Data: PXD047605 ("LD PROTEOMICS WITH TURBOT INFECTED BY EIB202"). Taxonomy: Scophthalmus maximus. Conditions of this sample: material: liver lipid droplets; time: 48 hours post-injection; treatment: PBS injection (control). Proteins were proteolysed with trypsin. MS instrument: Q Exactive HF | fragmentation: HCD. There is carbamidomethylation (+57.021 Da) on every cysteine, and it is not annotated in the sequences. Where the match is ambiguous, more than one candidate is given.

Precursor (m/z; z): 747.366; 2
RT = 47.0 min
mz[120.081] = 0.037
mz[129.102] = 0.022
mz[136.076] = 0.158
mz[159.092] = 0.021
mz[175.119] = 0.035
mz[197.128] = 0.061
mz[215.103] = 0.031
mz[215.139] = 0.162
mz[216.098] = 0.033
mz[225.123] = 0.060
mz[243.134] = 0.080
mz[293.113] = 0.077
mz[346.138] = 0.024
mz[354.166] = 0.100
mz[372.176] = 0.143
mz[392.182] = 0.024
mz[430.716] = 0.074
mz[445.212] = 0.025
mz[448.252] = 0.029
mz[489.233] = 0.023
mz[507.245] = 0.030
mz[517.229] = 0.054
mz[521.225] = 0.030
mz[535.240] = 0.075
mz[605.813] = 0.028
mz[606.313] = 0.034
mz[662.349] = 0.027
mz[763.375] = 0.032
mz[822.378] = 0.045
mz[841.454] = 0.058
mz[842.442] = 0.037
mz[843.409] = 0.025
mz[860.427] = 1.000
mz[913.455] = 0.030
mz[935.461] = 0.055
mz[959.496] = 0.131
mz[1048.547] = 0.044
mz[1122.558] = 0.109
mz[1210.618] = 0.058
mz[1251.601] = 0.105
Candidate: EIEYVPWETATR (prob. 99%)
Modifications: none
Formula: C68H100N16O22
Monoisotopic mass: 1492.7198 Da
Matched intensity: 80%
Cleavages seen: 7 of 11
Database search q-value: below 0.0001
Precursor neutral mass: 1492.717 Da
Peak labels: 175.119 [y1] | 448.252 [y4] | 763.375 [y6] | 860.427 [y7] | 430.716 [y7++] | 959.496 [y8] | 1122.558 [y9] | 1251.601 [y10] | 243.134 [b2] | 372.176 [b3] | 535.240 [b4] | 225.123 [b2-H2O] | 354.166 [b3-H2O] | 517.229 [b4-H2O] | 215.139 [a2] | 507.245 [a4] | 197.128 [internal VP] | 293.113 [internal EY] | 392.182 [internal EYV] | 489.233 [internal EYVP] | 136.076 [Y immonium] | 159.092 [W immonium]